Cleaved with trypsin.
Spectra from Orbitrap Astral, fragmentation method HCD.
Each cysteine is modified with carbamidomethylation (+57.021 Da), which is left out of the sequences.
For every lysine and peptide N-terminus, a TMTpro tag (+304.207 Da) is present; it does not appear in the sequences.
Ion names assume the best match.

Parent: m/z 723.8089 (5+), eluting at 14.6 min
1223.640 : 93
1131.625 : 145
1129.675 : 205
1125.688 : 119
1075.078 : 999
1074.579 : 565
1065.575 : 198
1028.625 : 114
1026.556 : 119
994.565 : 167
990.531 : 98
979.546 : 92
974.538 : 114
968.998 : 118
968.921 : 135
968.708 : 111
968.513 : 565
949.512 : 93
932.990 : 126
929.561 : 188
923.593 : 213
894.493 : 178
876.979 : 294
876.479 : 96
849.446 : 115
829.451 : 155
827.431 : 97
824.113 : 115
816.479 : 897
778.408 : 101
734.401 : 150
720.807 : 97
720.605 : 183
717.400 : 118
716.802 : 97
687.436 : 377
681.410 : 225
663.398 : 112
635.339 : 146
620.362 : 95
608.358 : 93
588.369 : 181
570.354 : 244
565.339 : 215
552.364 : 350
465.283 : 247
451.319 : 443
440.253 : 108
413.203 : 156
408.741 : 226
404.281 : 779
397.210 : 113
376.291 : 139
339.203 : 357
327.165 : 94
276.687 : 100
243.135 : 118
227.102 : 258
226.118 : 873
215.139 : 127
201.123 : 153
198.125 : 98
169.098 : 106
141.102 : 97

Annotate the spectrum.
y1: 451.319
y2: 552.364
y2(2+): 276.687
y3: 681.410
y12(2+): 876.479
y14(2+): 990.531
y16(2+): 1074.579
y19(3+): 829.451
b1: 404.281
b3: 588.369
b4: 687.436
b5: 816.479
b6: 929.561
b7: 1028.625
b8: 1129.675
y3-H2O: 663.398
y16-H2O(2+): 1065.575
b3-H2O: 570.354
a1: 376.291
int TPQ: 327.165
int PQL: 339.203
int PAVE: 397.210
int PSVE: 413.203
int TPQL: 440.253
y16(2+) M+1: 1075.078

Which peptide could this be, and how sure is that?
VPSVEIVTPQLPAVEIEEGRLEMIETK [high]